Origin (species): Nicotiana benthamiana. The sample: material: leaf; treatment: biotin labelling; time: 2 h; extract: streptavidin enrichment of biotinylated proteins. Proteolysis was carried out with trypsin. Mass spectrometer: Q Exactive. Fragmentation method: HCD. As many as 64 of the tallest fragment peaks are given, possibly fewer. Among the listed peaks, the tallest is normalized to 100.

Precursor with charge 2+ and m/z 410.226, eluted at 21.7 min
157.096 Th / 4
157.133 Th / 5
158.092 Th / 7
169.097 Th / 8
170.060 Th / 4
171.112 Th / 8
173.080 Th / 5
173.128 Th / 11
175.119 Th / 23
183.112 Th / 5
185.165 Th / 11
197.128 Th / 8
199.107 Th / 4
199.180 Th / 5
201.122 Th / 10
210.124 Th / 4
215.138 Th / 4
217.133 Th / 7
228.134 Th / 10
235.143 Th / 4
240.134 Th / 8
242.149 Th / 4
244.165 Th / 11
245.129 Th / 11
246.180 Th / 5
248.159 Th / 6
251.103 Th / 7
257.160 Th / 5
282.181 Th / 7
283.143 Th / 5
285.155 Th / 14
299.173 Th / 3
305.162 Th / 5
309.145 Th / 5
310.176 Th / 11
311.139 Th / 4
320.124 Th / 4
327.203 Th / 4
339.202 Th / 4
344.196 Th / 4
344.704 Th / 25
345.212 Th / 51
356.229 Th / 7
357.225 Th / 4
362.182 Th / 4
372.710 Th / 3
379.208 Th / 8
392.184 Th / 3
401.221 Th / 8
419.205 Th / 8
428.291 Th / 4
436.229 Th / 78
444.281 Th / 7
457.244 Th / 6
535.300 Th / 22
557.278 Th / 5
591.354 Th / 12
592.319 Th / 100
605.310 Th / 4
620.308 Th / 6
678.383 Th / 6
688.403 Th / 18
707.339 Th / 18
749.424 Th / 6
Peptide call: GGIGVGGFR - 50%; alternatively GGLGVGGFR - 50%
Mass alone cannot separate the I and L versions.
Assigned peaks, assuming the first: 157.10 = internal GV; 158.09 = y1-NH3; 171.11 = internal GI; 175.12 = y1; 210.12 = b3-H2O; 228.13 = b3; 257.16 = a4; 285.16 = b4; 305.16 = y2-NH3; 327.20 = internal GIGV; 362.18 = y3-NH3; 379.21 = y3; 401.22 = precursor-H2O^2+; 419.21 = y4-NH3; 436.23 = y4; 535.30 = y5; 592.32 = y6